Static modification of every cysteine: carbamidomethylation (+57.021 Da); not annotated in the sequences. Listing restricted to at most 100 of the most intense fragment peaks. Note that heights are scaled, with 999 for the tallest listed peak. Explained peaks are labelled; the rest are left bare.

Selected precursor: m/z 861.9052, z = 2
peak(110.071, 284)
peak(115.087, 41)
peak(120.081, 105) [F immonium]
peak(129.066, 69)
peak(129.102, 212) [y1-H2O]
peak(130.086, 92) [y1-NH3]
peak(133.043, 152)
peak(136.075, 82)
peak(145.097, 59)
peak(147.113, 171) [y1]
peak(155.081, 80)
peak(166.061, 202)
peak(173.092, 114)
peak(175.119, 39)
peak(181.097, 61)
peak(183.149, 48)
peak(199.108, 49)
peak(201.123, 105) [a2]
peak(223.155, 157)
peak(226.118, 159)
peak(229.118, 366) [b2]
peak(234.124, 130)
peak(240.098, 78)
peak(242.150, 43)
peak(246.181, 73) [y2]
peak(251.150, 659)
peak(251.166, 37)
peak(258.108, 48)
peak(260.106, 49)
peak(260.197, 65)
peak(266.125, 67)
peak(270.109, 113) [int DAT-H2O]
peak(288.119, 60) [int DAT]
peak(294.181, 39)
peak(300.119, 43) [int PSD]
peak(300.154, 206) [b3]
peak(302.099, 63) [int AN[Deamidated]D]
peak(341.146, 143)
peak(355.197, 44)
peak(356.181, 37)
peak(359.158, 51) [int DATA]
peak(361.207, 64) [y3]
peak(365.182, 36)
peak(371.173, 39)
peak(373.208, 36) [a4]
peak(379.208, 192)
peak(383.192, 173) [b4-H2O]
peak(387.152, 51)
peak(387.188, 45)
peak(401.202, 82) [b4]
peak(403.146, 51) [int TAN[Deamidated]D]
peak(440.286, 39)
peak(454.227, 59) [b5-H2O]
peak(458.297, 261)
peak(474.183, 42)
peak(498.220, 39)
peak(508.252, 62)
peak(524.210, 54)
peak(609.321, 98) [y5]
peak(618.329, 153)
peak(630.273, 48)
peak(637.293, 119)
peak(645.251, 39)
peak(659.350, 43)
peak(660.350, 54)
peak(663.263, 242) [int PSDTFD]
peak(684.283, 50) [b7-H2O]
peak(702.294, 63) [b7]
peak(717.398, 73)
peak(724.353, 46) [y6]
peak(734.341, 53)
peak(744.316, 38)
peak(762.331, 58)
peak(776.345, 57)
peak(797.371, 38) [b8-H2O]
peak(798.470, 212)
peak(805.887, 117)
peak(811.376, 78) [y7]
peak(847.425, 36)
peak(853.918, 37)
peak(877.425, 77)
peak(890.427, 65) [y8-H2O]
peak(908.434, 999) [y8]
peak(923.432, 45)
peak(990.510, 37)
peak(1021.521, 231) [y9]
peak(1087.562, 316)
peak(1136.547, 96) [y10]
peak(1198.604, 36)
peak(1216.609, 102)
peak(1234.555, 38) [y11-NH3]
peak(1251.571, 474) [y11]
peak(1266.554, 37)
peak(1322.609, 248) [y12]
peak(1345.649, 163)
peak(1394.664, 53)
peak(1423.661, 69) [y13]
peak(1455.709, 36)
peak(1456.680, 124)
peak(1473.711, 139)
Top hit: LDATAN[Deamidated]DIPSDTFDVK
Conf.: firm
Mods: deamidation on N6
Molecular formula: C74H115N17O30
Monoisotopic mass: 1721.7996 Da
Cleavages seen: 13 of 15
Neutral mass: 1721.796 Da

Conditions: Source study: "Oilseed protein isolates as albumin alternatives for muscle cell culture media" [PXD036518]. Digest: trypsin. These are HCD spectra acquired on Orbitrap Exploris 480.